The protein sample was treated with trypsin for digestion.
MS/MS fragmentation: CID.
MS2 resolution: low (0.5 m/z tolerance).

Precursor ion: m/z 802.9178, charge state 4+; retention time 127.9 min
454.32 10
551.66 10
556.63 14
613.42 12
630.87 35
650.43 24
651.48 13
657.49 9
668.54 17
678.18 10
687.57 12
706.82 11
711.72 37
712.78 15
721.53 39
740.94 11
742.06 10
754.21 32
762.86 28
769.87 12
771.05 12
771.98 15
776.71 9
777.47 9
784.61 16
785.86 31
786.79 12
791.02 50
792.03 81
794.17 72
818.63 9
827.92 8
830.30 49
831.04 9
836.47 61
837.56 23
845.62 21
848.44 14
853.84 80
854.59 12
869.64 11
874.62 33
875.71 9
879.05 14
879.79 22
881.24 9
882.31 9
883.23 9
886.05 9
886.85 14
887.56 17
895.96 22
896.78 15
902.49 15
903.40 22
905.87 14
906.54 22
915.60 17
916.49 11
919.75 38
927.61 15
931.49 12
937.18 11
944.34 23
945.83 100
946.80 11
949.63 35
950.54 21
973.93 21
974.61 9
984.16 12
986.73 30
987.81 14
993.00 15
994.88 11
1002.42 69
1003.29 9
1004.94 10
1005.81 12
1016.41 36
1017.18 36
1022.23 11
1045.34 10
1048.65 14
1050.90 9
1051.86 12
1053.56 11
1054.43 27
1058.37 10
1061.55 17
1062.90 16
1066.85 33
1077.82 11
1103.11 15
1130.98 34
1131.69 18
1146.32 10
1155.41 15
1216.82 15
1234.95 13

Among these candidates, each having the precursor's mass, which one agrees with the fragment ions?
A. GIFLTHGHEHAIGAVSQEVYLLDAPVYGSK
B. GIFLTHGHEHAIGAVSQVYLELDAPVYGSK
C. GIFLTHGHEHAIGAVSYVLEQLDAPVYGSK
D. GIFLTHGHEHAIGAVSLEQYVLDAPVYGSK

C; GIFLTHGHEHAIGAVSYVLEQLDAPVYGSK.

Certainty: firm
Fragment matches:
454.32	y4
630.87	b18(3+)
650.43	y6
711.72	b20(3+)
721.53	y7
754.21	b21(3+)
771.05	b15(2+)
830.30	b23(3+)
836.47	y8
837.56	y8 M+1
945.83	b18(2+)
949.63	y9
950.54	y9 M+1
974.61	b9-H2O
1002.42	b19(2+)
1066.85	b20(2+)
1077.82	y10
1130.98	b21(2+)